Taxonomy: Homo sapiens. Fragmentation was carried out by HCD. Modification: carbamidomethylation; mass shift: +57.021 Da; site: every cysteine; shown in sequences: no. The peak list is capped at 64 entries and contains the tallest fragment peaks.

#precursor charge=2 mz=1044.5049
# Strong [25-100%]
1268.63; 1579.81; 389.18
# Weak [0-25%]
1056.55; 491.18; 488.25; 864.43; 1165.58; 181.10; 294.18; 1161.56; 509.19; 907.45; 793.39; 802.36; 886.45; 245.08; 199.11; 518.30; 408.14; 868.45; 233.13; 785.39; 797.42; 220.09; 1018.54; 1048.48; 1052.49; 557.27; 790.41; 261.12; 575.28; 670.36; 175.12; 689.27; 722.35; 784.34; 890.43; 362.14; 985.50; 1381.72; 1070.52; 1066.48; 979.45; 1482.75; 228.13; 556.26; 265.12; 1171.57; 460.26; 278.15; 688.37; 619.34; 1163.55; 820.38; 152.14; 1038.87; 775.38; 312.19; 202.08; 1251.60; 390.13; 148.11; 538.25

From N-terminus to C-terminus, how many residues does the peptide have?
Residue count: 18.

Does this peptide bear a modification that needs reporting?
No modification to report.

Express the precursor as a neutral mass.
2086.995 Da, calculated as (m/z − 1.00728) × 2.

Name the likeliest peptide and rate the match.
EDYTPTIPDAVTGYYLNR
Match probability: 99%

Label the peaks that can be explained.
175.12,y(1)
181.10,int. TP-H2O
199.11,int. TP
228.13,int. LN
245.08,b(2)
265.12,int. YT
294.18,int. PTI-H2O
312.19,int. PTI
390.13,b(3)-H2O
408.14,b(3)
491.18,b(4)-H2O
509.19,b(4)
689.27,b(6)-H2O
785.39,y(6)
790.41,y(14)(2+)
802.36,b(7)-H2O
820.38,b(7)
886.45,y(7)
1056.55,y(9)
1171.57,y(10)
1251.60,y(11)-NH3
1268.63,y(11)
1381.72,y(12)
1482.75,y(13)
1579.81,y(14)